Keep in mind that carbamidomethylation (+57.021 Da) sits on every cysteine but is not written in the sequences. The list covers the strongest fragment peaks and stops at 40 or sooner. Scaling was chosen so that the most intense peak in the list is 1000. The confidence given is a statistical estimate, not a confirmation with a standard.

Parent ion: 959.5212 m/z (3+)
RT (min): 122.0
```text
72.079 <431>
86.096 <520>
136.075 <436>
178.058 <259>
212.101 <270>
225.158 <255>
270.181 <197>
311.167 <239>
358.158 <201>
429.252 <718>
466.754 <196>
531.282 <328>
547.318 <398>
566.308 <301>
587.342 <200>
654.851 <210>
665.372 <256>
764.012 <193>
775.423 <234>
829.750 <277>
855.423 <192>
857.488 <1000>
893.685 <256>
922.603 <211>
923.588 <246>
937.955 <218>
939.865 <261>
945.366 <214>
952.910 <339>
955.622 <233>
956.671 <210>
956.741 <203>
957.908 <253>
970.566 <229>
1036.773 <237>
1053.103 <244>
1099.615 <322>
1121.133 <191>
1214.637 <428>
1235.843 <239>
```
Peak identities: y8 857.488; y8^2 429.252; imm. L/I 86.096; imm. Y 136.075; imm. V 72.079; y11 1214.637; y5 547.318; y10 1099.615; b10^2 566.308; b12^2 665.372; b14^2 775.423; y9 970.566; internal-DLE 358.158; internal-AVV 270.181; b8^2 466.754
Plausible peptides:
#1 YLKDLEVAQAVVGYIDELPNVTATVR (prob. 90%)
Molecular formula: C130H210N32O41
Calculated mass: 2875.5331 Da
Mass error: +3.0 ppm
Matched intensity: 50%
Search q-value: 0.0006
Protein match: ABC-type dipeptide/oligopeptide/nickel transport system, substrate binding protein (dppA, I3R7C1)
Precursor neutral mass: 2875.542 Da
Residues the ladder does not order: Y1-A8, Q9-A10, G13-Y14, P19-V21, T22-R26

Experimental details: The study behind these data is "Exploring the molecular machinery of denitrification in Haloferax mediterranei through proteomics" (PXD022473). The material is from Haloferax mediterranei ATCC 33500. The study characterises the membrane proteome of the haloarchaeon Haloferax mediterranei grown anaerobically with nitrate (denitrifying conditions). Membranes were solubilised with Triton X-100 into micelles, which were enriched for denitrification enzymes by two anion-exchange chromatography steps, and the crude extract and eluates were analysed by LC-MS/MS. Sample details: strain: R-4 (ATCC 33500); material: membrane fraction (detergent micelles); genotype: wild type; treatment: anaerobic with 50 mM nitrate (denitrifying); time: 6 days anaerobic incubation; medium: 20% salt water with 0.5% yeast extract; extract: Triton X-100 solubilised membrane proteins; method: reversed-phase peptide LC, positive ESI QTOF, Auto MS/MS. Digestion enzyme: trypsin. The experiment used CID for fragmentation.